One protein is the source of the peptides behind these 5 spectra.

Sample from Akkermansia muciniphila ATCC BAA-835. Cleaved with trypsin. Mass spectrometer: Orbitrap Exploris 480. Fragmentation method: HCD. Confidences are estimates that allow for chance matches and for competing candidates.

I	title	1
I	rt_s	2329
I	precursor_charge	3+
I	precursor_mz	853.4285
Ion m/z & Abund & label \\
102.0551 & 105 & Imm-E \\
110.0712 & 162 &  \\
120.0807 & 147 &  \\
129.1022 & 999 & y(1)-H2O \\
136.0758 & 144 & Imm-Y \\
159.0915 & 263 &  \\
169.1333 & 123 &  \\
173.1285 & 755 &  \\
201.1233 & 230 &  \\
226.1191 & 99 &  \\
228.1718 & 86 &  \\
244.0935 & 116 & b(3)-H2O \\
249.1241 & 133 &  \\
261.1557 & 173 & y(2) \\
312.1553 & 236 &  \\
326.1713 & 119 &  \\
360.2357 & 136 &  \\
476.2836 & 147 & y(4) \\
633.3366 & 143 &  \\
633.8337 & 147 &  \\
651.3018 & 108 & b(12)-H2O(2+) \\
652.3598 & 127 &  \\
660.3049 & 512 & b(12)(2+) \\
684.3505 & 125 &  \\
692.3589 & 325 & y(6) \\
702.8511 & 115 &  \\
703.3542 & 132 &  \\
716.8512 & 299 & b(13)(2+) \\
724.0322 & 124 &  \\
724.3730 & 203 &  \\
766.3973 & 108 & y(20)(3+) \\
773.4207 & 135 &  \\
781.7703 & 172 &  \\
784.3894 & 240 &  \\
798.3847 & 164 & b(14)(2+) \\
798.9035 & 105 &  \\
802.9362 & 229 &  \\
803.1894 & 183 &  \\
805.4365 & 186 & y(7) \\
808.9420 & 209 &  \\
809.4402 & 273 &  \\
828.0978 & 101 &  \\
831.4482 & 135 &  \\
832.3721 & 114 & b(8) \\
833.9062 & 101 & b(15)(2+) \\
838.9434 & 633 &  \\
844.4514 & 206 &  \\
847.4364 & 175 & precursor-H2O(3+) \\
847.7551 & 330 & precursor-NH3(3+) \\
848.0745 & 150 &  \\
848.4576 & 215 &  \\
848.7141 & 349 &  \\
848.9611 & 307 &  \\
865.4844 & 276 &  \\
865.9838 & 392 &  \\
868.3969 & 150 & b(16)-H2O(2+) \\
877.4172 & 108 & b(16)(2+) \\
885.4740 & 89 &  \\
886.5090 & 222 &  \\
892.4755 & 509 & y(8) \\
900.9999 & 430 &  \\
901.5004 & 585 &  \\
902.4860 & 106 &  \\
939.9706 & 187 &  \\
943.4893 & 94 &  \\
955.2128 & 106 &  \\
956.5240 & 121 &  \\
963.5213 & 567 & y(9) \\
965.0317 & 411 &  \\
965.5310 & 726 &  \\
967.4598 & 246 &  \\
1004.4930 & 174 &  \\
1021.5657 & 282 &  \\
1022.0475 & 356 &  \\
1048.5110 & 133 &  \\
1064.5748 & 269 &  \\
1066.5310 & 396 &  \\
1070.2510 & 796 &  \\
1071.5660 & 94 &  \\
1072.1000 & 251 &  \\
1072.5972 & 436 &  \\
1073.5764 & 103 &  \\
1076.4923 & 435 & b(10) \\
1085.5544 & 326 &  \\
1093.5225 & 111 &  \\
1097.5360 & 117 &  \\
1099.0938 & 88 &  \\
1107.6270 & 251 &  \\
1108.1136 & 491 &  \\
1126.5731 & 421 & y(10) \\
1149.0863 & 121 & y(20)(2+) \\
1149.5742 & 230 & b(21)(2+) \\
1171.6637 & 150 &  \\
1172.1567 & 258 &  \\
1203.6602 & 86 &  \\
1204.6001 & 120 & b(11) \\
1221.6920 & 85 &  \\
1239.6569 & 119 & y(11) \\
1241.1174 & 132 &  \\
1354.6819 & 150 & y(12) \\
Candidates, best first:
- SSSPAMRDMLKDLYASISESKNK (0.99)
Probable co-eluting peptide: SLGSSNHANVVKATLQALASLRTSDQVLADRGK (4+, m/z 852.72): b(2) at 201.12, y(3) at 360.24, y(8) at 886.51, b(10) at 967.46, b(11) at 1066.53

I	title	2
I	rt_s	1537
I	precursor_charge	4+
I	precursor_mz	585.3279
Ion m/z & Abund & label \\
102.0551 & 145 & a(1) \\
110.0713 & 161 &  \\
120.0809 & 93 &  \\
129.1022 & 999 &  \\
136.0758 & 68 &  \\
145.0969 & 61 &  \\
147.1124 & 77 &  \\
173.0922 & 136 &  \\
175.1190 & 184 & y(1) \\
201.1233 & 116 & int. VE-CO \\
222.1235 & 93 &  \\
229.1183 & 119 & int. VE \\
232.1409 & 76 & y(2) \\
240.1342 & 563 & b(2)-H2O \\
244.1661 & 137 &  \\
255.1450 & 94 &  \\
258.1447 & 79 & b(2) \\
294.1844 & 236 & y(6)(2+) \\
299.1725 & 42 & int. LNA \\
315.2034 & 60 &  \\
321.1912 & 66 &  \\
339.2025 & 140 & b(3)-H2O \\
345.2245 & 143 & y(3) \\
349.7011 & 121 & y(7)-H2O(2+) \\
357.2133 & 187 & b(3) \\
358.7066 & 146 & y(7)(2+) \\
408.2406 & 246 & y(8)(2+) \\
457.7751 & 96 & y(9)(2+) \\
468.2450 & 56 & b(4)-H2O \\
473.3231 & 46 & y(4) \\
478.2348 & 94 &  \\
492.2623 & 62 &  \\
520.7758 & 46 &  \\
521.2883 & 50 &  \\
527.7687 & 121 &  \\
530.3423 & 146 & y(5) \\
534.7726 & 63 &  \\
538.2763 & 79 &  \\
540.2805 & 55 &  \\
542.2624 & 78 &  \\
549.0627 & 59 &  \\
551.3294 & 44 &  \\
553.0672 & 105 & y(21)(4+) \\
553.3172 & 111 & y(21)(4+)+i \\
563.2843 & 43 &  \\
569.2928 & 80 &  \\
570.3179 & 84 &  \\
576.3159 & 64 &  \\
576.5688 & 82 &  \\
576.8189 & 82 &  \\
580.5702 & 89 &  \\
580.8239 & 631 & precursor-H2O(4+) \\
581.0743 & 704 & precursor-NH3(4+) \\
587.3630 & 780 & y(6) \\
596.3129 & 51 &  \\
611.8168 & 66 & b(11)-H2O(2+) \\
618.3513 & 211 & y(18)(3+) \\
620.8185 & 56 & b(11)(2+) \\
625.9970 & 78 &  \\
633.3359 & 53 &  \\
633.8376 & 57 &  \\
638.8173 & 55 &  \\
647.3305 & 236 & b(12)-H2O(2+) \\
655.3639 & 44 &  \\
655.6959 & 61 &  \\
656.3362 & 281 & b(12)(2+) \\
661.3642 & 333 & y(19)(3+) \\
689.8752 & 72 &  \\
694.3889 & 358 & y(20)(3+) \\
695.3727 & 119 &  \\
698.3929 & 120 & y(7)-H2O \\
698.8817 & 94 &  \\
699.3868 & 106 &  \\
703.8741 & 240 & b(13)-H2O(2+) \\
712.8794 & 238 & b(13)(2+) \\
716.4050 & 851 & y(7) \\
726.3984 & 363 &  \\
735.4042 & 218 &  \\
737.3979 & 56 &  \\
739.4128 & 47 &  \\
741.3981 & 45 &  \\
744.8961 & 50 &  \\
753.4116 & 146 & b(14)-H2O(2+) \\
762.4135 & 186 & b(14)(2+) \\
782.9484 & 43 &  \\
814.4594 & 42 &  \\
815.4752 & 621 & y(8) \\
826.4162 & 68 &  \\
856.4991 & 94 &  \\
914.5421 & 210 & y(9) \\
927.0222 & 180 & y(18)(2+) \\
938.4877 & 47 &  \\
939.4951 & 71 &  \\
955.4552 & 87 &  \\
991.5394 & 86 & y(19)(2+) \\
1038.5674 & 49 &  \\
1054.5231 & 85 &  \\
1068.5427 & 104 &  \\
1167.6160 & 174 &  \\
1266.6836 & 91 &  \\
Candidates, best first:
- EKVEGENARLNALVVEGGKLGR (0.99)

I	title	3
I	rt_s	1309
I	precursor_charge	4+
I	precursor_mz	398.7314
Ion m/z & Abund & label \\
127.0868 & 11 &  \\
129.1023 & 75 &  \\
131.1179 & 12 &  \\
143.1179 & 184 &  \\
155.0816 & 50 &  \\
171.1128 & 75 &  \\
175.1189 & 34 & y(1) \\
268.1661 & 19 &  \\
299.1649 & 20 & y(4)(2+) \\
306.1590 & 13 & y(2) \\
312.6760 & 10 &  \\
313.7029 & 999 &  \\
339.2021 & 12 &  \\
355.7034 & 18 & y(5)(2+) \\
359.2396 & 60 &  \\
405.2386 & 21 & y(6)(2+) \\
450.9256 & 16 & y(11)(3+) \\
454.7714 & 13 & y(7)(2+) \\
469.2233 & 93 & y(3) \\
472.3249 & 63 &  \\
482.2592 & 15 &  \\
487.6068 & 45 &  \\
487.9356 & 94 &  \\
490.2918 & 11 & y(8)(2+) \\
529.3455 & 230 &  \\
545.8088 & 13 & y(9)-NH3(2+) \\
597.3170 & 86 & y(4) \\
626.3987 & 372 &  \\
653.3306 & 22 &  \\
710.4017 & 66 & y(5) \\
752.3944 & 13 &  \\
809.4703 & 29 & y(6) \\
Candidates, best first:
- IQDKQAVVLKYMR (0.99)

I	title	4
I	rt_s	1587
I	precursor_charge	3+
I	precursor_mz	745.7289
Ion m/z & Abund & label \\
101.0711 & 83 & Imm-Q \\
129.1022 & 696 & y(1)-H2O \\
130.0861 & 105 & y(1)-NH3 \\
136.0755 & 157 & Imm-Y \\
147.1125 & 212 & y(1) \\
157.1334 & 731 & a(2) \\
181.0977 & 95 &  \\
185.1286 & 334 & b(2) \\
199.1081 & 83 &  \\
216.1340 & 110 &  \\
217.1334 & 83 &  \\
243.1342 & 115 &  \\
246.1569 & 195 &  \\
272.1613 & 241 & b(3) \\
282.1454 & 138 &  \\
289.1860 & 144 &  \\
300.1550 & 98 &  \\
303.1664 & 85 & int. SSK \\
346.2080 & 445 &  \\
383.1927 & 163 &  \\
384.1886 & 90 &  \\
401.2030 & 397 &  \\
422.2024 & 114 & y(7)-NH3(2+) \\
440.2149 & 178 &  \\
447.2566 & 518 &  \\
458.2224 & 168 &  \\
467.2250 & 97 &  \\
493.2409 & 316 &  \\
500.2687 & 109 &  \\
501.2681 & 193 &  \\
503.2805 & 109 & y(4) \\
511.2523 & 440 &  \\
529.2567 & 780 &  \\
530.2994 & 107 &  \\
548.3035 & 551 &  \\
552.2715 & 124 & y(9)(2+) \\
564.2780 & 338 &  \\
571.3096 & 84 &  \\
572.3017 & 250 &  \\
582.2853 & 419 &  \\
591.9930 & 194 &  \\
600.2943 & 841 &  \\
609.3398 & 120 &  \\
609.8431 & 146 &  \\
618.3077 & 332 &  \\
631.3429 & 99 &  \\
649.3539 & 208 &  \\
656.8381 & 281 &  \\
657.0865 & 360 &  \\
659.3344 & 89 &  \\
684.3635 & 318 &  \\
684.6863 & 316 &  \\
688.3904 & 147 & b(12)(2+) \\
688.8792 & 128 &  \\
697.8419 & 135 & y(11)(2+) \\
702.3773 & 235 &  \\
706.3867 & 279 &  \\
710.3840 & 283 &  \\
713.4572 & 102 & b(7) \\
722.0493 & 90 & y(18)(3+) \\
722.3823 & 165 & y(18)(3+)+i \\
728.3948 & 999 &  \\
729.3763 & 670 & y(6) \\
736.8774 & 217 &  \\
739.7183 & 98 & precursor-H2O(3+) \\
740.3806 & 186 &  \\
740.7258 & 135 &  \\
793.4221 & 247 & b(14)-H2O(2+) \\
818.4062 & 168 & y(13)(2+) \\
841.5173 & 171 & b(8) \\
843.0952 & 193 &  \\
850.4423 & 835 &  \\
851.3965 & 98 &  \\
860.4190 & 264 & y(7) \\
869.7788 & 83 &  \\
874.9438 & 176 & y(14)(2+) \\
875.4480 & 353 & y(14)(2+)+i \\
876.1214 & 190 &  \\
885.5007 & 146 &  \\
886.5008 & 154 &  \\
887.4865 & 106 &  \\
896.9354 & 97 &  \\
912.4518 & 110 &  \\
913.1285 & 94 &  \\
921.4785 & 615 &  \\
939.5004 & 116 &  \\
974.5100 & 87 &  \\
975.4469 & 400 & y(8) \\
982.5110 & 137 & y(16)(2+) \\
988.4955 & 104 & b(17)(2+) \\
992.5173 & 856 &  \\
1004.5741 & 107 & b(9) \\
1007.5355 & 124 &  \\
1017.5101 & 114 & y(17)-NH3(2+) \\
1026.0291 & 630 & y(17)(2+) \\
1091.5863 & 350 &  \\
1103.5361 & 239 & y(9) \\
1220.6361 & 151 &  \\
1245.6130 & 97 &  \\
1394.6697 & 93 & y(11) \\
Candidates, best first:
- ALSSKLLQYQKDMPEENIK (0.99)
Probable co-eluting peptide: SAIEVAAGSPTYLGR (2+, m/z 746.40): b(4) at 401.20, b(5) at 500.27, b(6) at 571.31, y(5) at 609.34, y(6) at 706.39, y(8) at 850.44, y(9) at 921.48, y(10) at 992.52, y(11) at 1091.59, y(12) at 1220.64

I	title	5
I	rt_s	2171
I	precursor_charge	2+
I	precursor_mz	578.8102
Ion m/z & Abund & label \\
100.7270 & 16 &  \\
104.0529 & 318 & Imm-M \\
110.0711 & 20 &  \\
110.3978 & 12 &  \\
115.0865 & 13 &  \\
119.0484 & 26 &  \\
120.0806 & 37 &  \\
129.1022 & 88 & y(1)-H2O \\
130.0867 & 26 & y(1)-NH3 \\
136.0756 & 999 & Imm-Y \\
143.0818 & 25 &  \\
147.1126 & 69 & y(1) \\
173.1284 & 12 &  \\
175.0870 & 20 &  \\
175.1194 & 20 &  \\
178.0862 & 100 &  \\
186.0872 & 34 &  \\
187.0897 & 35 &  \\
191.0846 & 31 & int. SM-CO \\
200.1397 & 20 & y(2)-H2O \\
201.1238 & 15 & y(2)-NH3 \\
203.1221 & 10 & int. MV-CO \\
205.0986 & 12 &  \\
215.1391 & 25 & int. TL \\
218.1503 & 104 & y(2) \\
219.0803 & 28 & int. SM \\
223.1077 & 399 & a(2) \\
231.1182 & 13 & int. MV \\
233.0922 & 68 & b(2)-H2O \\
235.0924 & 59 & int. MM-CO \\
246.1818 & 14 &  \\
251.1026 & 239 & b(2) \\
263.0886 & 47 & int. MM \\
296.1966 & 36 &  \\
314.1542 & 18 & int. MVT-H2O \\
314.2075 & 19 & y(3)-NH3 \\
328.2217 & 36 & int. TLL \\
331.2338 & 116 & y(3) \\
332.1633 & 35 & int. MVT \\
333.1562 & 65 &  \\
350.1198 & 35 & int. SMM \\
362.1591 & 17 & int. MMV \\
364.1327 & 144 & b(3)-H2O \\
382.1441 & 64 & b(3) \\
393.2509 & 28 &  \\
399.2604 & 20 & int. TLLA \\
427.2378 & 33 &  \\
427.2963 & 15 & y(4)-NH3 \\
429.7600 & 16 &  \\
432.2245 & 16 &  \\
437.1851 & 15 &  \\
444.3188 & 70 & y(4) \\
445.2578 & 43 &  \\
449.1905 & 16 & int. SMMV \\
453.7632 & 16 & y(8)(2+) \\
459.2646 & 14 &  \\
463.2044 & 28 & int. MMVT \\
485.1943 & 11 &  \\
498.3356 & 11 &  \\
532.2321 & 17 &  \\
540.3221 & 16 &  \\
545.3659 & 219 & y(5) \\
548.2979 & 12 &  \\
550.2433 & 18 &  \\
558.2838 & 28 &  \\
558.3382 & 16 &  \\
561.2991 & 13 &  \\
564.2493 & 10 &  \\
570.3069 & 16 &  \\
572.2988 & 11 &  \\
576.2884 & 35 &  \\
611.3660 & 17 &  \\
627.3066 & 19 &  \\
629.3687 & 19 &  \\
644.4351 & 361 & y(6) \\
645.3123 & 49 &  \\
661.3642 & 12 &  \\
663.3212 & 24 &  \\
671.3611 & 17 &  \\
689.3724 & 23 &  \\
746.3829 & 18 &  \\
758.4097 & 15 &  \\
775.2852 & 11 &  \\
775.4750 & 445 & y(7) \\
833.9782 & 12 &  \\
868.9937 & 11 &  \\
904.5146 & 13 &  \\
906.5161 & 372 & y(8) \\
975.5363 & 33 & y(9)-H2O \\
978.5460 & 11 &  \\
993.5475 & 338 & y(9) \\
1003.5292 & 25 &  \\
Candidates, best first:
- YSMMVTLLAK (0.99)

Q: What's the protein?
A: Uncharacterized protein (Amuc_0126, B2ULS6).

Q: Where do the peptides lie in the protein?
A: EKVEGENARLNALVVEGGKLGR (336-357), YSMMVTLLAK (435-444), SSSPAMRDMLKDLYASISESKNK (445-467), IQDKQAVVLKYMR (469-481), ALSSKLLQYQKDMPEENIK (527-545).

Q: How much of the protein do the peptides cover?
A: They cover 11% of the protein, 87 of its 769 residues.